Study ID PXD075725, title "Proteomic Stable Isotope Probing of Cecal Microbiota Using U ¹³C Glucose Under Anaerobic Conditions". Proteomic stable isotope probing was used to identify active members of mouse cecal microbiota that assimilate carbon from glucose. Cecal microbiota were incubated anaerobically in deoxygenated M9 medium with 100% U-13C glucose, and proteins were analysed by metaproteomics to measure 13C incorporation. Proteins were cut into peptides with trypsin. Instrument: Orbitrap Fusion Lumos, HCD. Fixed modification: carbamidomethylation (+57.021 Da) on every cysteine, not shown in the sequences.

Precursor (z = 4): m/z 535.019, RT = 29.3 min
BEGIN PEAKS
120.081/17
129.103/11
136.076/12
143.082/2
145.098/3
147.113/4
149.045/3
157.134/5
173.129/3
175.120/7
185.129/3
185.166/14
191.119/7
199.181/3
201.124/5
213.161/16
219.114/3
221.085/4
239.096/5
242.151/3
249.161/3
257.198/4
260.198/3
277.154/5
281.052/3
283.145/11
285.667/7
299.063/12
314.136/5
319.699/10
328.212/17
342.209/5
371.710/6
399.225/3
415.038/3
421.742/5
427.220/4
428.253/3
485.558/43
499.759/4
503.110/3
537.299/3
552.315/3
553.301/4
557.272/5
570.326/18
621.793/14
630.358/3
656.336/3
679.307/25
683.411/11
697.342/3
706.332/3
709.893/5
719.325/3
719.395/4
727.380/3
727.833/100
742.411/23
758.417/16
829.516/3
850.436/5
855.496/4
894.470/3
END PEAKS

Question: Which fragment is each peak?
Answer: 120.081 (F immonium) | 129.103 (b2^2) | 136.076 (Y immonium) | 175.120 (y1) | 257.198 (b2) | 277.154 (b5-17^2) | 285.667 (b5^2) | 314.136 (PTD internal) | 342.209 (b6^2) | 427.220 (PTDI internal) | 485.558 (y11^3) | 499.759 (y7^2) | 552.315 (b5-18) | 553.301 (b5-17) | 557.272 (y8^2) | 570.326 (b5) | 621.793 (y9^2) | 679.307 (y10^2) | 683.411 (b6) | 697.342 (b12-17^2) | 719.325 (y11-17^2) | 727.380 (y5) | 727.833 (y11^2)

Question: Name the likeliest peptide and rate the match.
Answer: KKPTDIPDEDRDFYLER (confidence 99%)